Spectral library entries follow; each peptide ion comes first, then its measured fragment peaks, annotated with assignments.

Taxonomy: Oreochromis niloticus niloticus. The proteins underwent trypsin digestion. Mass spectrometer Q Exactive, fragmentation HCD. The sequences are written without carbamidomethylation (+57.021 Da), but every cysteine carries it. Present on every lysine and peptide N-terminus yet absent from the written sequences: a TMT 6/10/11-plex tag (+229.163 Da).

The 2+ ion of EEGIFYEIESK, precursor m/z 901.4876
100.162 , 31
100.165 , 74
100.221 , 61
101.071 , 26
101.101 , 30
102.055 , 34 [imm(E)]
110.072 , 179
120.081 , 132 [imm(F)]
133.043 , 23
136.076 , 115 [imm(Y)]
138.055 , 60
159.133 , 20
175.120 , 69
175.157 , 32
176.160 , 135
188.160 , 83
230.171 , 1000 [whole tag]
248.181 , 138
274.094 , 30
331.220 , 106 [a1]
344.215 , 26
349.246 , 73
359.214 , 192 [b1]
376.276 , 286 [y1]
377.240 , 36
447.314 , 23
451.754 , 22
460.262 , 32 [a2]
463.309 , 329 [y2]
488.256 , 155 [b2]
492.268 , 226
517.181 , 31
517.284 , 23 [a3]
545.278 , 247 [b3]
592.353 , 134 [y3]
610.293 , 20
630.369 , 114 [a4]
655.332 , 61
658.363 , 163 [b4]
705.440 , 113 [y4]
770.356 , 141
777.441 , 31 [a5]
788.373 , 88
805.430 , 200 [b5]
832.446 , 23
834.486 , 90 [y5]
839.425 , 25
869.524 , 31
892.478 , 110 [precursor-18^2]
968.503 , 73 [b6]
997.550 , 101 [y6]
1050.052 , 22
1097.538 , 172 [b7]
1144.612 , 147 [y7]
1210.630 , 34 [b8]
1219.638 , 21
1314.724 , 29 [y9]
1339.680 , 87 [b9]
1443.773 , 28 [y10]
1444.759 , 36
1548.856 , 21
1572.808 , 30
1625.842 , 27
1643.839 , 367
P(correct): 99%

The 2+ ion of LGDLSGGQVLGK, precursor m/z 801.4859
102.056 , 42
110.072 , 38
136.076 , 312
173.150 , 82
175.157 , 54
176.160 , 61
186.154 , 48
188.160 , 71
230.171 , 1000 [whole tag]
248.181 , 49
249.161 , 63
315.260 , 137 [a1]
331.219 , 94
343.255 , 160 [b1]
376.277 , 336 [y1]
400.276 , 56 [b2]
433.298 , 241 [y2]
450.292 , 46
463.309 , 110
505.320 , 106
515.304 , 445 [b3]
546.382 , 149 [y3]
563.304 , 53
606.368 , 166
628.387 , 65 [b4]
645.451 , 60 [y4]
651.305 , 62
708.819 , 188
715.422 , 66 [b5]
719.453 , 43
752.336 , 49
752.837 , 51
772.445 , 38 [b6]
776.474 , 131
779.435 , 46
792.490 , 49
792.986 , 64
816.856 , 100
829.462 , 40 [b7]
830.534 , 41 [y6]
862.521 , 55
873.878 , 79
877.522 , 94
887.553 , 68 [y7]
908.386 , 39
917.392 , 37
917.896 , 49
949.911 , 46
950.405 , 74
957.522 , 137 [b8]
958.911 , 129
967.919 , 84
974.586 , 99 [y8]
1024.963 , 46
1056.593 , 97 [b9]
1087.672 , 155 [y9]
1169.675 , 88 [b10]
1185.555 , 43
1259.715 , 83 [y11]
1372.795 , 45
1443.834 , 52
1444.844 , 130
1445.843 , 149
1446.848 , 203
P(correct): 99%